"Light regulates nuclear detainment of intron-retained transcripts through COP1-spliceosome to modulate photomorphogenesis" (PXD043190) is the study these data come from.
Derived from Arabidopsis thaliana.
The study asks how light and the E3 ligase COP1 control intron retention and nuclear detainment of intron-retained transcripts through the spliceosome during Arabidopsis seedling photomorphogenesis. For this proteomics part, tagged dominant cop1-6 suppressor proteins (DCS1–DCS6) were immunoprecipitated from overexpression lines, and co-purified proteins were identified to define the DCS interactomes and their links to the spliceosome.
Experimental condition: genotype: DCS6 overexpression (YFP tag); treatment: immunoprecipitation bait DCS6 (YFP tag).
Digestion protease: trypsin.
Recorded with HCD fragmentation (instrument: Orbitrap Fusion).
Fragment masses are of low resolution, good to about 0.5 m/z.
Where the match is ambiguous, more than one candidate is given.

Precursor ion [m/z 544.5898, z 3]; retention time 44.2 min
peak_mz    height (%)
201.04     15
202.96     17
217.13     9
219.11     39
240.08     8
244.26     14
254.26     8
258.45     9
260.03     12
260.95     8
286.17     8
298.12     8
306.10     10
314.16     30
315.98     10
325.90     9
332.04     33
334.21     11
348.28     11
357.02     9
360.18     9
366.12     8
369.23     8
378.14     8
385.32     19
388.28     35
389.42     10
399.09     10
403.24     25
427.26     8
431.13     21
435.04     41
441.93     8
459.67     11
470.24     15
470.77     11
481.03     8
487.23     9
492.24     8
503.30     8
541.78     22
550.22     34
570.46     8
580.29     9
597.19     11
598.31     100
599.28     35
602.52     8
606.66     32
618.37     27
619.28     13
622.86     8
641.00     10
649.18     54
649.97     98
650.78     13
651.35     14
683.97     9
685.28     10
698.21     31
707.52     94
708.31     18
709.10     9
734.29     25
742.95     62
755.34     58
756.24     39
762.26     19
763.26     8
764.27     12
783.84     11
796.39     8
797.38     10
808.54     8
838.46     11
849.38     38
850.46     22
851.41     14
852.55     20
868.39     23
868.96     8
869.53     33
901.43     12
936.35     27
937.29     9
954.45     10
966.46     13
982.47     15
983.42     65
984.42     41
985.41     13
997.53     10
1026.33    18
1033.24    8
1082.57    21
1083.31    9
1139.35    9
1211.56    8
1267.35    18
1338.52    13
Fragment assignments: b2 (219.11), a3 (306.10), b3 (334.21), y6-H2O 2+ (369.23), y6 2+ (378.14), y3 (388.28), y3 M+1 (389.42), y7 2+ (435.04), y8 2+ (492.24), y4 (503.30), y9 2+ (541.78), b5 (550.22), y10 2+ (606.66), y5 (618.37), y5 M+1 (619.28), b11 2+ (622.86), b6 (649.18), y11 2+ (649.97), y12 2+ (707.52), y13 2+ (742.95), y6 (755.34), b7 (764.27), y7 (868.39), y8-NH3 (966.46), y8 (983.42), y8 M+1 (984.42), y9 (1082.57), y10 (1211.56)
Possible peptides:
* FADSEVDLHDDLQK, probability 99%
Calculated mass: 1630.7475 Da; Intensity explained: 44%; Precursor neutral mass: 1630.748 Da; Order not shown by the fragments: L12-K14